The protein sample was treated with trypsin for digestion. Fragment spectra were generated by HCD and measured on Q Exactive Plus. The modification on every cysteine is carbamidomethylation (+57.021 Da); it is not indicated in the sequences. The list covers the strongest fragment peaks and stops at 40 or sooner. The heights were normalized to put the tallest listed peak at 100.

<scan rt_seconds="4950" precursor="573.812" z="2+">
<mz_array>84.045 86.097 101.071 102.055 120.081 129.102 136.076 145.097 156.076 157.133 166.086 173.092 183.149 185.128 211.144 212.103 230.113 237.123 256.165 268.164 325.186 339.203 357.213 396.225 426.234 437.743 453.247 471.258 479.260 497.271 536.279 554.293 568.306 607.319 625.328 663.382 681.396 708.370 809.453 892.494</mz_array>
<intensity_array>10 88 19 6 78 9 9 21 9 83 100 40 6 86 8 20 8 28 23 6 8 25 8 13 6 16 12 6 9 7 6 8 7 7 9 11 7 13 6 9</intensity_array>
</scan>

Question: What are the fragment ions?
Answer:
y1 +F 166.086
y2 +A 237.123
b2 +AL 185.128
b3 +A 256.165
b4 +T 357.213
b6 +GG 471.258
b7 +P 568.306
b8 +L 681.396
b9 +Q 809.453
b4-H2O 339.203
b5-H2O 396.225
b6-H2O 453.247
b8-H2O 663.382
b10-H2O 892.494
a2 157.133
internal AT-CO 145.097
internal AT 173.092
internal PL-CO 183.149
internal PL 211.144
internal GGP 212.103
internal QT 230.113
internal GPL 268.164
internal GGPL 325.186
Imm-Q-NH3 84.045
Imm-L/I 86.097
Imm-Q 101.071
Imm-F 120.081

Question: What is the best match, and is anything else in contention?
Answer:
1) ALATGGPLQTAF [99%]

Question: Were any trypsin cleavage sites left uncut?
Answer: No missed cleavages.